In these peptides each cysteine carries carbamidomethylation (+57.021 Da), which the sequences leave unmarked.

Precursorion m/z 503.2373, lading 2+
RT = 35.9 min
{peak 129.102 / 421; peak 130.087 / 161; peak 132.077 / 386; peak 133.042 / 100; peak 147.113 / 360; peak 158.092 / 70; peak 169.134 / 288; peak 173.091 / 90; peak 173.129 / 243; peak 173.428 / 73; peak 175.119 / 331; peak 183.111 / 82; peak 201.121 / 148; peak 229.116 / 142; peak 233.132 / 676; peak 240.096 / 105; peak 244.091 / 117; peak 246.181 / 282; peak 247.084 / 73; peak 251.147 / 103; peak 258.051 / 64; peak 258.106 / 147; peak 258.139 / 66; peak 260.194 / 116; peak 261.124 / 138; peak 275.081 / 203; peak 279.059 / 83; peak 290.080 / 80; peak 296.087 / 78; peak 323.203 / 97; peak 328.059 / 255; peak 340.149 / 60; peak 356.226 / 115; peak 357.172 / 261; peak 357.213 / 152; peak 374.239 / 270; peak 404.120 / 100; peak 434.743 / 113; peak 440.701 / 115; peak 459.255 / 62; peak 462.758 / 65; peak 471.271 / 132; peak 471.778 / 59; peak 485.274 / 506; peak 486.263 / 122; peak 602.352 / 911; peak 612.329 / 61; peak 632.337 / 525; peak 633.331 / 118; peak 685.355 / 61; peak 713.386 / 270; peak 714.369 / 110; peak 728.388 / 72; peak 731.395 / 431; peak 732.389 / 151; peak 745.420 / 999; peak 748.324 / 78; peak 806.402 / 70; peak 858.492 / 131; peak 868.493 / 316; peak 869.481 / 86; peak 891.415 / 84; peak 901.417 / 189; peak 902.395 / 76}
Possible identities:
* NCEVEQVK: 0.99
Cleavages seen: 6 of 7
Source protein: Phosphatidylserine decarboxylase proenzyme, mitochondrial (PISD, Q9UG56)
Position in protein: 202-209
Species: Homo sapiens
Observed mass: 1004.460 Da
Order not fixed by the main ion series: V4-E5
Assignments: 602.352 y5; 485.274 y4-H2O; 731.395 y6; 129.102 y1-H2O; 147.113 y1; 246.181 y2; 374.239 y3; 713.386 y6-H2O; 275.081 b2; 130.087 y1-NH3; 357.213 y3-NH3; 486.263 y4-NH3; 356.226 y3-H2O; 714.369 y6-NH3; 133.042 immonium C(cam); 404.120 b3; 891.415 y7; 247.084 a2; 258.051 b2-NH3

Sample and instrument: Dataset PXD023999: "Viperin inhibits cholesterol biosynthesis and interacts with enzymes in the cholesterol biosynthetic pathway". The sample derives from Homo sapiens. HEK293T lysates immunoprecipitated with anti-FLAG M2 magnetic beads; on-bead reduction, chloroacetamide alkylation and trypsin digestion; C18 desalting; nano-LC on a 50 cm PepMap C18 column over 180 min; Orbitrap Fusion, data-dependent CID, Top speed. Experimental condition: strain: HEK293T; material: cells; genotype: 3x-FLAG-viperin overexpression; treatment: anti-FLAG pull-down; extract: anti-FLAG immunoprecipitation. Digestion was done with trypsin. Spectra were acquired by HCD fragmentation; the instrument was Orbitrap Fusion.